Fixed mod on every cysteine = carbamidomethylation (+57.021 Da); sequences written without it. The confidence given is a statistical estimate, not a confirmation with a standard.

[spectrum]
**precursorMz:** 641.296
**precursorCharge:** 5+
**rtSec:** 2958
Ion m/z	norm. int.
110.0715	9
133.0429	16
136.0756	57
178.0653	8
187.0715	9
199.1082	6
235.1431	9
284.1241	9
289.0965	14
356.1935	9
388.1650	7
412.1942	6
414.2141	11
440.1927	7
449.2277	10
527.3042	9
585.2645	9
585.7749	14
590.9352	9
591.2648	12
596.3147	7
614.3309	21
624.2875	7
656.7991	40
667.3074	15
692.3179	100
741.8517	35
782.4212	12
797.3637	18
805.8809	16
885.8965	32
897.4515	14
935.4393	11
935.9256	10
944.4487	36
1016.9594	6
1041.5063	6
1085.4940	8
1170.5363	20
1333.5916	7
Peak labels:
944.4487 → y8
656.7991 → y12++
692.3179 → y13++ +A
741.8517 → y14++ +V
805.8809 → y15++ +Q
885.8965 → y16++ +C
590.9352 → y16+++
935.4393 → y17++ +V
1016.9594 → y18++ +Y
414.2141 → b3 +LYH
527.3042 → b4 +I
614.3309 → b5 +S
356.1935 → b6++ +P
782.4212 → b7 +A
897.4515 → b8 +D
449.2277 → b8++
1041.5063 → b10 +SG
1170.5363 → b11 +E
585.7749 → b11++
1333.5916 → b12 +Y
667.3074 → b12++
797.3637 → y15-NH3++
596.3147 → b5-H2O
187.0715 → int(AD)
284.1241 → int(PAD)
289.0965 → int(CQ)
388.1650 → int(VCQ)
110.0715 → imm H
133.0429 → imm C(cam)
136.0756 → imm Y
591.2648 → y16+++ isotope
ID: LYHISPADSGEYVCQVAGSSHPEHEASFK [0.99]
PTMs: only the fixed ones
Formula: C140H204N38O47S
Calculated monoisotopic mass: 3201.4462 Da
Matched intensity: 89%
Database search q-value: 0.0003
Source protein: Heparan sulfate proteoglycan 2 (Hspg2, F1LTJ5)
Location: 2991-3019
Neutral mass: 3201.444 Da

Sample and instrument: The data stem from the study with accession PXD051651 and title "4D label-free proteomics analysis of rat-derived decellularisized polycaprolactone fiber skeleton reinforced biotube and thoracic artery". Species: Rattus norvegicus. Sample conditions: material: decellularized polycaprolactone fiber reinforced biotube. Proteins were cut into peptides with trypsin. Acquisition: HCD on Orbitrap Fusion.